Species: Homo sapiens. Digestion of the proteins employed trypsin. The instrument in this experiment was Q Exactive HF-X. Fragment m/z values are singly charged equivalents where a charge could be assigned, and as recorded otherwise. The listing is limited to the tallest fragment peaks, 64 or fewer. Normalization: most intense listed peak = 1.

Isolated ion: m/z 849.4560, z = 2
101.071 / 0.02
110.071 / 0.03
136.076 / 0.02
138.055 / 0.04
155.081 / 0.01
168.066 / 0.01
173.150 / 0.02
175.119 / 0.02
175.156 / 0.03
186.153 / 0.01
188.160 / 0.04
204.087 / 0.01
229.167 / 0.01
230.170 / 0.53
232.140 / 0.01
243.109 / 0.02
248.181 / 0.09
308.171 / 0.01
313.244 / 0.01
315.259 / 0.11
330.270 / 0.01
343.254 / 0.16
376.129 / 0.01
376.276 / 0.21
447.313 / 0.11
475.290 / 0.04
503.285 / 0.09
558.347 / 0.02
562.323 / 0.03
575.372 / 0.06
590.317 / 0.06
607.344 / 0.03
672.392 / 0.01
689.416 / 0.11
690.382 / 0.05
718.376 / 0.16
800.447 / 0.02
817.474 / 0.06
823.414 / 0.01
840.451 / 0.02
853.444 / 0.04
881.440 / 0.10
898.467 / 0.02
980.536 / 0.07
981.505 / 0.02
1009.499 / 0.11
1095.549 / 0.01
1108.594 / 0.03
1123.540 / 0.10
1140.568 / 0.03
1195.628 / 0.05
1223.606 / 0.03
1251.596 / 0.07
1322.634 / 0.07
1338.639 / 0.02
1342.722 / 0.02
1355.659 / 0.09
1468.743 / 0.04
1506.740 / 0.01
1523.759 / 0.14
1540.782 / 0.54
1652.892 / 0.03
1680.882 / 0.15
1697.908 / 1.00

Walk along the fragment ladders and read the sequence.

Neutral precursor mass: 1696.897 Da, from m/z 849.4560 at charge 2+.

y ladder, starting at 19.018 for water plus a proton, read from the C-terminus:
y1 376.276: +357.258 = K(+229.16)
y2 447.313: +71.037 = A
y3 575.372: +128.059 = Q
y4 689.416: +114.044 = N
y5 817.474: +128.058 = Q
y6 980.536: +163.062 = Y
y7 1108.594: +128.058 = Q
y8 1195.628: +87.034 = S
y9 1355.659: +160.031 = C(+57.02)
The gap from the last y ion to the whole peptide (MH+) is 342.25, which corresponds to L/I with the terminal +229.16

b series read N-terminus first; origin at a proton (1.007):
b1 343.254: +342.247 = L/I with the terminal +229.16
b2 503.285: +160.031 = C(+57.02)
b3 590.317: +87.032 = S
b4 718.376: +128.059 = Q
b5 881.440: +163.064 = Y
b6 1009.499: +128.059 = Q
b7 1123.540: +114.041 = N
b8 1251.596: +128.056 = Q
b9 1322.634: +71.038 = A
Last b ion to MH+ minus water: 357.26 = K(+229.16)

Peptide: [TMT6plex]-LC[Carbamidomethyl]SQYQNQAK[TMT6plex] | calculated mass: 1696.897 Da. Caveat: nothing in these steps tells L from I.

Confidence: very high
Interpreted peaks:
mz,ion
376.276,y1 +K[TMT6plex]
447.313,y2 +A
575.372,y3 +Q
689.416,y4 +N
817.474,y5 +Q
980.536,y6 +Y
1108.594,y7 +Q
1195.628,y8 +S
1355.659,y9 +C[Carbamidomethyl]
343.254,b1 +[TMT6plex]-L
503.285,b2 +C[Carbamidomethyl]
590.317,b3 +S
718.376,b4 +Q
881.440,b5 +Y
1009.499,b6 +Q
1123.540,b7 +N
1251.596,b8 +Q
1322.634,b9 +A
558.347,y3-17
672.392,y4-17
800.447,y5-17
1338.639,y9-17
315.259,a1
475.290,a2
562.323,a3
690.382,a4
853.444,a5
981.505,a6
1095.549,a7
1223.606,a8
840.451,precursor-18(2+)
1697.908,precursor
376.129,int. C[Carbamidomethyl]SQ
101.071,Imm-Q
136.076,Imm-Y
230.170,cleaved tag